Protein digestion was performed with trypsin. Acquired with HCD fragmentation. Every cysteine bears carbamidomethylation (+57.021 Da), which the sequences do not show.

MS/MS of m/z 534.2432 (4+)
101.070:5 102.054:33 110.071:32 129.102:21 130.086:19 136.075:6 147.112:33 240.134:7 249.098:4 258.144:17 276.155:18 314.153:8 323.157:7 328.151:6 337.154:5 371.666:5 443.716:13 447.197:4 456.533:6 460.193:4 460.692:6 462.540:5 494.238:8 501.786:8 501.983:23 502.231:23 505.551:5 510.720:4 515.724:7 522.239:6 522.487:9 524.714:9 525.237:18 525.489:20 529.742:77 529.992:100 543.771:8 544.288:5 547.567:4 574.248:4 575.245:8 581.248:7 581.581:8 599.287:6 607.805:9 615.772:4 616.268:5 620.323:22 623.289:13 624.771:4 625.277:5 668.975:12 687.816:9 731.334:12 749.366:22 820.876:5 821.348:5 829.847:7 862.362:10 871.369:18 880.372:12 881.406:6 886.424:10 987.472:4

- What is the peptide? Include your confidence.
  (ac)-SHRSYSCQVTHEGSTVEK [99%]

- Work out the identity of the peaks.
  101.070 [immonium Q], 102.054 [a1], 110.071 [immonium H], 129.102 [y1-18], 130.086 [y1-17], 136.075 [immonium Y], 147.112 [y1], 249.098 [b2-18], 258.144 [y2-18], 276.155 [y2], 328.151 [b5-18^2], 337.154 [b5^2], 371.666 [b6-18^2], 443.716 [y8^2], 462.540 [b11^3], 494.238 [y9^2], 501.983 [y17^4], 502.231 [y17^4 iso1], 505.551 [b12^3], 524.714 [b8^2], 529.742 [precursor-18^4], 529.992 [precursor-17^4], 543.771 [y10^2], 574.248 [b9^2], 599.287 [y11-17^2], 607.805 [y11^2], 615.772 [b10-18^2], 620.323 [y6], 623.289 [y16^3], 624.771 [b10^2], 625.277 [b10^2 iso1], 668.975 [y17^3], 687.816 [y12^2], 731.334 [y13^2], 749.366 [y7], 829.847 [b14^2], 871.369 [b15-18^2], 880.372 [b15^2], 886.424 [y8], 987.472 [y9]